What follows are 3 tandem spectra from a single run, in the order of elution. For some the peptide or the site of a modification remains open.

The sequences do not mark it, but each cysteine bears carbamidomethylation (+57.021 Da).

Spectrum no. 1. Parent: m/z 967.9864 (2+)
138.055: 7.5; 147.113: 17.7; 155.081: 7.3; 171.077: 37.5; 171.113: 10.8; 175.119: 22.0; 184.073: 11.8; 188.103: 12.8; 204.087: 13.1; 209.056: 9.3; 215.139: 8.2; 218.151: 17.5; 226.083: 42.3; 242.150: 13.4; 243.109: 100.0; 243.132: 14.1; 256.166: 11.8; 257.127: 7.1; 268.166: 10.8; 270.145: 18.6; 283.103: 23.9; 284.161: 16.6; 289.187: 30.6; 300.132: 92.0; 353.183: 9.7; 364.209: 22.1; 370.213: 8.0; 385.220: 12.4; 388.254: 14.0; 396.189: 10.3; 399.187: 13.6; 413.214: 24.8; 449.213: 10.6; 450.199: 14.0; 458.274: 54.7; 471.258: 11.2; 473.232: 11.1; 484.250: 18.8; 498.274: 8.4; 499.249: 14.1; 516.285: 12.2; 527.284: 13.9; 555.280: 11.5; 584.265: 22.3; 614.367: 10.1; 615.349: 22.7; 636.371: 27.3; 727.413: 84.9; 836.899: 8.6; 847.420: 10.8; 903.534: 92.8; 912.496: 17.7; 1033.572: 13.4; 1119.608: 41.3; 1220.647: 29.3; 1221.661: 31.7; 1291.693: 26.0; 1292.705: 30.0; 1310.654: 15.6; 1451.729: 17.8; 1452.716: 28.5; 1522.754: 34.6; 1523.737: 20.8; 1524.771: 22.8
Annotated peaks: y1 (147.113); y2 (218.151); y3 (289.187); y4 (388.254); y6 (636.371); y9 (903.534); y11 (1119.608); y12 (1220.647); y13 (1291.693); y14 (1451.729); y15 (1522.754); b2 (243.109); b3 (300.132); b4 (413.214); b5 (484.250); b2-NH3 (226.083); b3-NH3 (283.103); b4-NH3 (396.189); a4 (385.220); internal PG (155.081); internal GL (171.113); internal IT (215.139); internal GLA (242.150); internal PGI (268.166); internal PGITF (516.285); internal PGITFV (615.349); y12 13C (1221.661); y13 13C (1292.705)
Interpretation: NQGLACATSEPGITFVAAK 0.99
Modified residues: only the fixed ones; Bonds covered: 13 of 18

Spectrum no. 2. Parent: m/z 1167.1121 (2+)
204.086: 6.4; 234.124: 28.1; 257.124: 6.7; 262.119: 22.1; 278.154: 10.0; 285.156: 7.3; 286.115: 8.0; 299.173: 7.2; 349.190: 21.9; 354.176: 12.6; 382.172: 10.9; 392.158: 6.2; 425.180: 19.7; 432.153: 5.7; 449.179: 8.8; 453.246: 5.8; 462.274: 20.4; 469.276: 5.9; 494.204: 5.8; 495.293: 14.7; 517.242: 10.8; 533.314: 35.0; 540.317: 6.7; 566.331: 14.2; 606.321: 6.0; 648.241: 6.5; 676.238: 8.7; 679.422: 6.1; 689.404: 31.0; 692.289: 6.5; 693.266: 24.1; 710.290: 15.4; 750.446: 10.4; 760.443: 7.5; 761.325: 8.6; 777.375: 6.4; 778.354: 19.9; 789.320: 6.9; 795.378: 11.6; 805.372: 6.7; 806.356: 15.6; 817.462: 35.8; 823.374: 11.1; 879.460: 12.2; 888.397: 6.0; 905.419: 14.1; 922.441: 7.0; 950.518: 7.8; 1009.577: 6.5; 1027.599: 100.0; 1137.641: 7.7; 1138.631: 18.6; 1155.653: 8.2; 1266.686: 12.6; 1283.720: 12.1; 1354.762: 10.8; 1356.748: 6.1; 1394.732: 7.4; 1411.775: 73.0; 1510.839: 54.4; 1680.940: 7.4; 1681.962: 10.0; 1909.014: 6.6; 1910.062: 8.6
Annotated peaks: y2 (278.154); y3 (349.190); y4 (462.274); y5 (533.314); y7 (689.404); y8 (760.443); y9 (817.462); y11 (1027.599); y12 (1155.653); y13 (1283.720); y14 (1354.762); y15 (1411.775); y16 (1510.839); y18 (1680.940); y21 (1909.014); b2 (262.119); b3 (425.180); b7 (710.290); b8 (823.374); b9 (922.441); y12-NH3 (1138.631); y13-NH3 (1266.686); y15-NH3 (1394.732); b7-H2O (692.289); b7-NH3 (693.266); b8-H2O (805.372); b8-NH3 (806.356); b9-NH3 (905.419); a2 (234.124); a8 (795.378); internal QQ (257.124); internal NGI (285.156); internal GGNG (286.115); internal LGAG (299.173); internal QQP (354.176); internal YGGN (392.158); internal PLGAGV (495.293)
Interpretation: NFYGGNGIVGAQQPLGAGVALAMK 0.99
Modified residues: none; Bonds covered: 17 of 23

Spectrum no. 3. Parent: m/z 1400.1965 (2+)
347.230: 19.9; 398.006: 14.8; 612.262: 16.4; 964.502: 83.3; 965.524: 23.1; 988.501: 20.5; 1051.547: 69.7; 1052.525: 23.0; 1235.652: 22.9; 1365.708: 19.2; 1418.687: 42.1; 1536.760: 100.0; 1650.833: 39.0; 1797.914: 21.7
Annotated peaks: y3 (347.230); y10 (1051.547); y15 (1536.760)
Interpretation: VGAGIDDLDFFIGDEALSPAATNYTVK 0.60

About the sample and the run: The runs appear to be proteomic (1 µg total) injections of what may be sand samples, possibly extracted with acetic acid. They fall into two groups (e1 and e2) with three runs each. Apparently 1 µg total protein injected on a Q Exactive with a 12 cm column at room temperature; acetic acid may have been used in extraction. The digesting enzyme was trypsin. Dissociation method: HCD.